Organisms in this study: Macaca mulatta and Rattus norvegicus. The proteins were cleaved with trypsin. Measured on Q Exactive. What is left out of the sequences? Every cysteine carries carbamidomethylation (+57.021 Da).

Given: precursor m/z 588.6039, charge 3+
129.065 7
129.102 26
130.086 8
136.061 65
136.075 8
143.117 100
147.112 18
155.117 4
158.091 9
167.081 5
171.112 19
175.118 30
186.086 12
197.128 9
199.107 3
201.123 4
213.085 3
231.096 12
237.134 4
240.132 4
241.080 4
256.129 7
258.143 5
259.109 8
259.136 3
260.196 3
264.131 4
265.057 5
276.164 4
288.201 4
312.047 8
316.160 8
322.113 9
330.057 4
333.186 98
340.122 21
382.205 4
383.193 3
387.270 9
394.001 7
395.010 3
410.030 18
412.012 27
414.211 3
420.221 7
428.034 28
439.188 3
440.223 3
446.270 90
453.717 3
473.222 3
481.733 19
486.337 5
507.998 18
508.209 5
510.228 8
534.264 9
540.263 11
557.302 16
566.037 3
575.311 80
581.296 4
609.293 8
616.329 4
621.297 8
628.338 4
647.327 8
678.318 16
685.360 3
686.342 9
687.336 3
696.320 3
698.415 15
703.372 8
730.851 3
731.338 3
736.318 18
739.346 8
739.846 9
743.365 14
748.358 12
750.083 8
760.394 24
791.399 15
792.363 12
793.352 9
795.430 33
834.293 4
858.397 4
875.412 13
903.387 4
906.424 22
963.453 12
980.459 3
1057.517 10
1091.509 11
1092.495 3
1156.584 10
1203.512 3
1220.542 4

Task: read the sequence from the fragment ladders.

Precursor neutral mass is 1762.790 Da (m/z 588.6039, charge state 3+).

y series, C-terminal residue first, counted from water plus a proton (19.018):
y1 175.118: +156.100 = R
y2 276.164: +101.046 = T
y3 333.186: +57.022 = G
y4 446.270: +113.084 = L/I
y5 575.311: +129.041 = E
y6 703.372: +128.061 = Q
y7 760.394: +57.022 = G
y8 875.412: +115.018 = D
What remains between the final y ion and the whole peptide (MH+)? 888.39 = residues not identified by this step

b series, N-terminal residue first, counted from a proton (1.007):
b2 171.112: +170.105 = a gap, perhaps A + V, or G + L/I
b3 258.143: +87.031 = S
b5 510.228: +252.085 = a gap, perhaps D + H
b6 609.293: +99.065 = V

Across the two ladders, b 609.293 to the complement of y 875.412: 280.10 = residues not identified by this step

Combined: [gap 170.105]S[gap 252.085]V[gap 280.10]DGQELGTR. These steps give only the mass of each gap. L = Leu or Ile.

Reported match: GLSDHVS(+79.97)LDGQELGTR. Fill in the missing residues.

GL accounts for the 170.105 gap (calc. 170.106).
DH accounts for the 252.085 gap (calc. 252.086).
S(+79.97)L accounts for the 280.10 gap (calc. 280.082).
The peptide's calculated mass is 1762.789 Da.

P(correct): 99%
Annotation:
143.12,a2+
158.09,y1-NH3+
171.11,b2+
175.12,y1+
186.09,internal GQ
201.12,internal LS
237.13,internal HV
240.13,b3-H2O+
258.14,b3+
259.14,y2-NH3+
276.16,y2+
316.16,y3-NH3+
322.11,internal SDH-H2O
333.19,y3+
340.12,internal SDH
439.19,internal SDHV
446.27,y4+
453.72,b9-H3PO4++
510.23,b5+
557.30,y5-H2O+
575.31,y5+
581.30,a6+
609.29,b6+
647.33,y12-H3PO4++
678.32,b7-H3PO4+
685.36,y6-H2O+
686.34,y6-NH3+
696.32,y12++
703.37,y6+
743.37,y7-NH3+
748.36,y14-H3PO4++
760.39,y7+
791.40,b8-H3PO4+
858.40,y8-NH3+
875.41,y8+
906.42,b9-H3PO4+
963.45,b10-H3PO4+
1057.52,y10-H3PO4+
1091.51,b11-H3PO4+
1156.58,y11-H3PO4+
1220.54,b12-H3PO4+